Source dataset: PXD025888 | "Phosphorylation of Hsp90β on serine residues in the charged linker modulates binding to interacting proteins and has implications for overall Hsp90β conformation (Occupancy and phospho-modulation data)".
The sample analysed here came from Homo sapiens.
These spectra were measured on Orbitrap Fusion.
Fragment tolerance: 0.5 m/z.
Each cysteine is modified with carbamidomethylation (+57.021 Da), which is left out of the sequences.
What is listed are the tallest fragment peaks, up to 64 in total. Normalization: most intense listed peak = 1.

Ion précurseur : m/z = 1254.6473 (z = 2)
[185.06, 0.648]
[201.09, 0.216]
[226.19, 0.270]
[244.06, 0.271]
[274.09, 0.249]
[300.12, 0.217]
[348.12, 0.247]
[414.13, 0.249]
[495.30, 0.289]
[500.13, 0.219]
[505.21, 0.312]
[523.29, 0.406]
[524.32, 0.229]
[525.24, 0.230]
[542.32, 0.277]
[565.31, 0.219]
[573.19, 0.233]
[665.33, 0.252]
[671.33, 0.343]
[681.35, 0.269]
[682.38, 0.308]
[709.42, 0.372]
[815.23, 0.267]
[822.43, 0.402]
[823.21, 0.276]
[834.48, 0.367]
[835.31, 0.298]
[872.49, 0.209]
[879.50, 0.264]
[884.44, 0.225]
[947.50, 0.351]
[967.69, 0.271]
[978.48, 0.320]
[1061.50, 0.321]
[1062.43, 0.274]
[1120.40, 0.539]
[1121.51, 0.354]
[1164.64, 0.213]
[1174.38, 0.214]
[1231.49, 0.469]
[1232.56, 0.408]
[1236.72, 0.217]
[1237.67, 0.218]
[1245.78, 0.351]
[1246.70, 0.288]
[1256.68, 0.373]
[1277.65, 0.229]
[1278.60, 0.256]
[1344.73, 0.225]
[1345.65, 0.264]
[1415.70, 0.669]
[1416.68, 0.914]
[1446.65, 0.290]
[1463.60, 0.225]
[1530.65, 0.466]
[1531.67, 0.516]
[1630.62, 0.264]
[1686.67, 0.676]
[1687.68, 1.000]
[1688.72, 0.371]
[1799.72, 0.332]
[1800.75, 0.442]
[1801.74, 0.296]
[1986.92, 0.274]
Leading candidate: K[+8.0142]GSELWLGVDALGLNIYEQNDR[+10.0083] (prob. 0.99)
Modifications: a heavy SILAC label on K1 and a heavy SILAC label on R22
Chemical formula: C98[13C]12H172N24[15N]6O36
Theoretical neutral mass: 2507.2775 Da
Precursor mass error: +1.0 ppm
Protein: Moesin (MSN, P26038)
Residues: 212-233
Organism: Homo sapiens
Measured neutral mass: 2507.280 Da
Residues the ladder does not order: K1-L5
Labelled peaks:
[185.06, 0.648] [y1]
[201.09, 0.216] [?]
[226.19, 0.270] [?]
[244.06, 0.271] [?]
[274.09, 0.249] [?]
[300.12, 0.217] [y2]
[348.12, 0.247] [?]
[414.13, 0.249] [y3]
[495.30, 0.289] [a5]
[500.13, 0.219] [?]
[505.21, 0.312] [b5-H2O]
[523.29, 0.406] [b5]
[524.32, 0.229] [?]
[525.24, 0.230] [y4-NH3]
[542.32, 0.277] [y4]
[565.31, 0.219] [?]
[573.19, 0.233] [?]
[665.33, 0.252] [?]
[671.33, 0.343] [y5]
[681.35, 0.269] [a6]
[682.38, 0.308] [?]
[709.42, 0.372] [b6]
[815.23, 0.267] [?]
[822.43, 0.402] [b7]
[823.21, 0.276] [?]
[834.48, 0.367] [y6]
[835.31, 0.298] [?]
[872.49, 0.209] [?]
[879.50, 0.264] [b8]
[884.44, 0.225] [?]
[947.50, 0.351] [y7]
[967.69, 0.271] [?]
[978.48, 0.320] [b9]
[1061.50, 0.321] [y8]
[1062.43, 0.274] [y8 iso1]
[1120.40, 0.539] [?]
[1121.51, 0.354] [?]
[1164.64, 0.213] [b11]
[1174.38, 0.214] [y9]
[1231.49, 0.469] [y10]
[1232.56, 0.408] [y10 iso1]
[1236.72, 0.217] [?]
[1237.67, 0.218] [?]
[1245.78, 0.351] [p-H2O²⁺]
[1246.70, 0.288] [?]
[1256.68, 0.373] [?]
[1277.65, 0.229] [b12]
[1278.60, 0.256] [?]
[1344.73, 0.225] [y11]
[1345.65, 0.264] [?]
[1415.70, 0.669] [y12]
[1416.68, 0.914] [?]
[1446.65, 0.290] [?]
[1463.60, 0.225] [?]
[1530.65, 0.466] [y13]
[1531.67, 0.516] [y13 iso1]
[1630.62, 0.264] [?]
[1686.67, 0.676] [y15]
[1687.68, 1.000] [?]
[1688.72, 0.371] [?]
[1799.72, 0.332] [y16]
[1800.75, 0.442] [y16 iso1]
[1801.74, 0.296] [?]
[1986.92, 0.274] [?]